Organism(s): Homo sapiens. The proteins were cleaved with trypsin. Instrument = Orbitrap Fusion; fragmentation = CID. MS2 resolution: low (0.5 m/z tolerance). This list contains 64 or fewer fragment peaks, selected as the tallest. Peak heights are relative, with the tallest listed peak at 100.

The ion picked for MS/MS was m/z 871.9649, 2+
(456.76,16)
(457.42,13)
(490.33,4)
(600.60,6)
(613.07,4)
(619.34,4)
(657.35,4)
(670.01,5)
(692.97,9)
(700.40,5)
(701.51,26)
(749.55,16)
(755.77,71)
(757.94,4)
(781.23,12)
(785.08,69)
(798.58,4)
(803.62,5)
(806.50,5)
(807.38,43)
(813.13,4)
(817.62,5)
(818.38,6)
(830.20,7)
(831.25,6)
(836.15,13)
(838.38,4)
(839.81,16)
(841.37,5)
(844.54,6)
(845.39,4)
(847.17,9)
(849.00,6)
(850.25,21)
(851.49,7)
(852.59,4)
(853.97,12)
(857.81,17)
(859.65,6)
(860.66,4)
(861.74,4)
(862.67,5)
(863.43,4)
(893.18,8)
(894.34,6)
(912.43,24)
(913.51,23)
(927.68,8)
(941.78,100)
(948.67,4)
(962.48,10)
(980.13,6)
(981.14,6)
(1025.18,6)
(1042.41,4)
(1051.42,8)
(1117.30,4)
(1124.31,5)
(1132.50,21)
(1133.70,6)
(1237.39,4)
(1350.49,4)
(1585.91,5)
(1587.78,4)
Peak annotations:
490.33 → y2
619.34 → y3
962.48 → y6
781.23 → b4
700.40 → y4-H2O
701.51 → y4-NH3
Best candidate: (tmt)-YIC(cam)DLMVENK(tmt), probability 90%
Theoretical neutral mass: 1741.9149 Da
Precursor mass error: +0.2 ppm
Matched intensity: 8%
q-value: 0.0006
Species: Homo sapiens
Observed mass: 1741.915 Da
Order not shown by the fragments: Y1-D4, L5-V7, N9-K10